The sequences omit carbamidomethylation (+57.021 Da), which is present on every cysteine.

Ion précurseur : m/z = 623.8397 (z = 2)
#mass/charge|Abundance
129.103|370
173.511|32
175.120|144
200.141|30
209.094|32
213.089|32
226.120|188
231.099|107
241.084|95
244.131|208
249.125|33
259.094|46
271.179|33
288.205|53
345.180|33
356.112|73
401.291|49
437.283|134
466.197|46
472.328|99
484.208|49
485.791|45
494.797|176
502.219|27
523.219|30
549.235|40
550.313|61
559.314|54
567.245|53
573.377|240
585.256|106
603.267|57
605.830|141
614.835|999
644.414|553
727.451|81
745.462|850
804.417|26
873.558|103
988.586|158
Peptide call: EEDKTATAILR
ID confidence: firm, 99%
Modified residues: none; Precursor mass error: +6.7 ppm; Bond coverage: 10 of 10; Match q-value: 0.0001; Protein: Cell division control protein 48 (CDC48, P25694); Species: Saccharomyces cerevisiae; Neutral mass: 1245.665 Da
Assigned peaks: 175.120 -> y1, 288.205 -> y2, 401.291 -> y3, 472.328 -> y4, 573.377 -> y5, 644.414 -> y6, 745.462 -> y7, 873.558 -> y8, 437.283 -> y8++, 988.586 -> y9, 494.797 -> y9++, 559.314 -> y10++, 259.094 -> b2, 502.219 -> b4, 603.267 -> b5, 271.179 -> y2-NH3, 727.451 -> y7-H2O, 485.791 -> y9-H2O++, 550.313 -> y10-H2O++, 241.084 -> b2-H2O, 356.112 -> b3-H2O, 484.208 -> b4-H2O, 585.256 -> b5-H2O, 231.099 -> a2, 614.835 -> precursor-H2O++, 244.131 -> int(DK), 345.180 -> int(DKT)

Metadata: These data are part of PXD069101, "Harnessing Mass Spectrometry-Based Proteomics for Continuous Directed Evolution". The biological source of the sample is Saccharomyces cerevisiae. The sample: method: nano C18 LC, Orbitrap Fusion DDA, label-free. Enzyme used for proteolysis: trypsin. Peptide fragmentation: HCD.